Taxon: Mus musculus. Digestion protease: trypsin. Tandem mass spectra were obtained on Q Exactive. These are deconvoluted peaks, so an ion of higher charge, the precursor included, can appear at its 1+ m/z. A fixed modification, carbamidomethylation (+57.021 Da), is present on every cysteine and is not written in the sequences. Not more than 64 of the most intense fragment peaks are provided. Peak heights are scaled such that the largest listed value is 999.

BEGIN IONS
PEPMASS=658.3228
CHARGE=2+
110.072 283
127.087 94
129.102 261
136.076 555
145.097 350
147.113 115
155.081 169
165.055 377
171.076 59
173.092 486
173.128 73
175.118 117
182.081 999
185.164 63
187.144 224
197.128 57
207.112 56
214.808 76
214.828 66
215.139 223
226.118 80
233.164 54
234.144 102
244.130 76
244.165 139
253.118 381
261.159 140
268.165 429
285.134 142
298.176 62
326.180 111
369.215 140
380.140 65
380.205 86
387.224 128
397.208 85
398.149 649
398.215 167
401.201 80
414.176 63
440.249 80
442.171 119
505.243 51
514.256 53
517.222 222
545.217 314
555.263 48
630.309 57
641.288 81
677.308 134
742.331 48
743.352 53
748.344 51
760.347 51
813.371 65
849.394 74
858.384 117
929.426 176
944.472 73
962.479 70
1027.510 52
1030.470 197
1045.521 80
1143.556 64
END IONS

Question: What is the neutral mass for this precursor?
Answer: Evaluating 2 × (m/z − 1.00728) gives 1314.631 Da.

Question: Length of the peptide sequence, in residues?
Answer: 13 amino acid residues.

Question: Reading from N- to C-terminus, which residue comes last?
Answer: Residue: tyrosine (Y).

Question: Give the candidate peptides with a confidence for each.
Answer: ATLTADKSSSTAY
Conf.: very likely, 90%
Not ruled out: ATITADKSSSTAY - long shot, 10%

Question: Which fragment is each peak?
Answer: 136.08 [Y immonium], 145.10 [a2], 155.08 [b2-H2O], 173.09 [b2], 182.08 [y1], 187.14 [internal-TL-CO], 197.13 [internal-TL-H2O], 215.14 [internal-TL], 244.13 [internal-DK], 253.12 [y2], 268.17 [b3-H2O], 369.22 [b4-H2O], 387.22 [b4], 401.20 [internal-LTAD], 440.25 [b5-H2O], 743.35 [y7], 858.38 [y8], 929.43 [y9], 944.47 [b10-H2O], 962.48 [b10], 1030.47 [y10], 1045.52 [b11-H2O], 1143.56 [y11]

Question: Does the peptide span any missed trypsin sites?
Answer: n = 1; after K7.

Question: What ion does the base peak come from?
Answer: What appears at m/z 182.081 is y1, namely the last residue (Y), charge 1+.